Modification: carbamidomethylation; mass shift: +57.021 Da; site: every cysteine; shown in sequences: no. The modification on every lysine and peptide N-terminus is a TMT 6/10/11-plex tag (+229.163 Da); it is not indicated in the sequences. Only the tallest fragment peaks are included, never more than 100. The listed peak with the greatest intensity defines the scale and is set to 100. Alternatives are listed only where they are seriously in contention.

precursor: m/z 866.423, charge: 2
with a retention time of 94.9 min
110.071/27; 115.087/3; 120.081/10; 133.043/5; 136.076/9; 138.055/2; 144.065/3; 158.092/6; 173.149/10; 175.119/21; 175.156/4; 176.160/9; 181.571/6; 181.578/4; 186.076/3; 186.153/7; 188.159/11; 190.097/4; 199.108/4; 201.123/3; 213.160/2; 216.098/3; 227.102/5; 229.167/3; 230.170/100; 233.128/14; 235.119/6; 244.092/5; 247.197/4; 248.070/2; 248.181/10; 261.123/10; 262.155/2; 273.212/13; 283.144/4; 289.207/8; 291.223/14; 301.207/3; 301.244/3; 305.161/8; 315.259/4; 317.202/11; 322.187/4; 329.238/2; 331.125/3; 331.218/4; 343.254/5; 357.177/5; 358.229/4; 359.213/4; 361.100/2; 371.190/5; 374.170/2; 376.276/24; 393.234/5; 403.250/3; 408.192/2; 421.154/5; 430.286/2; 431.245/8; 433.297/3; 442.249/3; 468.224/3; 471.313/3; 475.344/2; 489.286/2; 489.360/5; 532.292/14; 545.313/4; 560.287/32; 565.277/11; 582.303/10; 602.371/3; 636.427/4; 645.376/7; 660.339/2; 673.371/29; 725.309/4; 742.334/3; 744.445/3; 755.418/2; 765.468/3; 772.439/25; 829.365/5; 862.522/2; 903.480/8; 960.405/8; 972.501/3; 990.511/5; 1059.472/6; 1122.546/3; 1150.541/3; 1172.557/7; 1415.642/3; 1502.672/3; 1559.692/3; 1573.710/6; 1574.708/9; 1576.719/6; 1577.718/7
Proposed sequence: SNELVMSCPYFR, almost certain
Modified residues: only the fixed ones | Molecular formula: C73[13C]4H119N18[15N]O22S2 | Calculated mass: 1730.8323 Da | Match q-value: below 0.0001 | From protein: Signal-induced proliferation-associated 1-like protein 1 (Sipa1l1, Q8C0T5) | Location: 407-418 | Protein's organism: Mus musculus | Neutral mass: 1730.831 Da | Order not shown by the fragments: P9-Y10
Peak labels: {"F immonium": 120.081, "C(cam) immonium": 133.043, "Y immonium": 136.076, "y(1)-NH3": 158.092, "y(1)": 175.119, "cleaved tag": 230.170, "a(1)": 289.207, "y(2)-NH3": 305.161, "b(1)": 317.202, "y(2)": 322.187, "internal NEL": 357.177, "a(2)": 403.250, "internal PYF": 408.192, "internal CPY": 421.154, "b(2)": 431.245, "y(3)-NH3": 468.224, "a(3)": 532.292, "b(3)": 560.287, "y(4)-NH3": 565.277, "y(4)": 582.303, "a(4)": 645.376, "b(4)": 673.371, "y(5)-NH3": 725.309, "y(5)": 742.334, "a(5)": 744.445, "b(5)-NH3": 755.418, "b(5)": 772.439, "y(6)": 829.365, "b(6)": 903.480, "y(7)": 960.405, "b(7)-H2O": 972.501, "b(7)": 990.511, "y(8)": 1059.472, "a(8)": 1122.546, "b(8)": 1150.541, "y(9)": 1172.557, "y(11)": 1415.642}

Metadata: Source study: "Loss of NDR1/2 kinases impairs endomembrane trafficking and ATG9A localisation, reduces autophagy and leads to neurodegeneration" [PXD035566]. Sample source (organism): Mus musculus. Sample conditions: strain: C57BL/6J background; material: hippocampus; time: postnatal day 20; extract: total proteome (phospho-enrichment flow-through), high-pH reversed-phase fraction; tmt mix: 5 control and 5 Ndr1/2 double knockout hippocampi; fraction: high-pH fraction 4. Digest: trypsin. Mass spectrometer Orbitrap Eclipse, fragmentation HCD.